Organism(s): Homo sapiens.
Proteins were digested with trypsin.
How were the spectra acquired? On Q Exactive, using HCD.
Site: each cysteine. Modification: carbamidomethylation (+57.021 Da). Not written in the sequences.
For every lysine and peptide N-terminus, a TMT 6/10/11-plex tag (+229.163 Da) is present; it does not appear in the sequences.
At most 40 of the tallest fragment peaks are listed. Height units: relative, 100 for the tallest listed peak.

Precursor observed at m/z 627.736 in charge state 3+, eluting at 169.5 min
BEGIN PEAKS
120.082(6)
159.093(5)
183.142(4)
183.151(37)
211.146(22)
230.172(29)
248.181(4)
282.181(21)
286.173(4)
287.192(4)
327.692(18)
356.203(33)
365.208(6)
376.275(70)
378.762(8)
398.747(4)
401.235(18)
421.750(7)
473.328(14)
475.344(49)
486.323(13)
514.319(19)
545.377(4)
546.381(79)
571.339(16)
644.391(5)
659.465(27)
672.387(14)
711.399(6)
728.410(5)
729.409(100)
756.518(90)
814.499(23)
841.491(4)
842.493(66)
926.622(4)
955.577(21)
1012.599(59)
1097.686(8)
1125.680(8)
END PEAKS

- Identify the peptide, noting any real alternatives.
  GNIGTGLLGLPLAVK
How sure: 0.99

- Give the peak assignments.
  183.151 is internal LP-28, 211.146 is internal LP, 230.172 is whole tag, 282.181 is internal PLA, 287.192 is b1, 376.275 is y1, 378.762 is y5^2, 401.235 is b2, 475.344 is y2, 486.323 is a3, 514.319 is b3, 546.381 is y3, 571.339 is b4, 644.391 is a5, 659.465 is y4, 672.387 is b5, 711.399 is b6-18, 729.409 is b6, 756.518 is y5, 814.499 is a7, 842.493 is b7, 926.622 is y7, 955.577 is b8, 1012.599 is b9, 1097.686 is a10, 1125.680 is b10